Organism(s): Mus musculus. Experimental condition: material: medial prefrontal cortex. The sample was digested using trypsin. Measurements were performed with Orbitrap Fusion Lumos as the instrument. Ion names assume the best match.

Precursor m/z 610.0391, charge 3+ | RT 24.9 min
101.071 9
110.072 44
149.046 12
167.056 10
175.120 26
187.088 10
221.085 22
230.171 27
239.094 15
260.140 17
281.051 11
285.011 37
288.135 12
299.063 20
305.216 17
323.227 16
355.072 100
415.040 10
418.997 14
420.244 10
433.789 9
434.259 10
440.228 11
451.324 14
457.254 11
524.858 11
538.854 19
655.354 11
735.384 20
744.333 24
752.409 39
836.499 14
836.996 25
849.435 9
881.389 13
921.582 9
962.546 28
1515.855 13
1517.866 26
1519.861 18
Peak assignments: {"y1": 175.120, "y4": 457.254, "y6": 655.354, "y7": 752.409, "y9": 962.546, "b1": 434.259, "b2^2": 433.789, "b4^2": 538.854, "y4-NH3": 440.228, "y7-NH3": 735.384, "immonium Q": 101.071, "intact tag": 305.216}
Sequences that fit:
* [TMTpro]-EK[TMTpro]PLPPTPGQR [99%]
Chemical formula: C70[13C]14H140N18[15N]4O22; Theoretical neutral mass: 1827.0864 Da; Explained intensity: 27%; Protein: WAS/WASL-interacting protein family member 2 (Wipf2, Q6PEV3); Residues: 206-216; Residues the ladder does not order: P3-L4, P6-T7, P8-Q10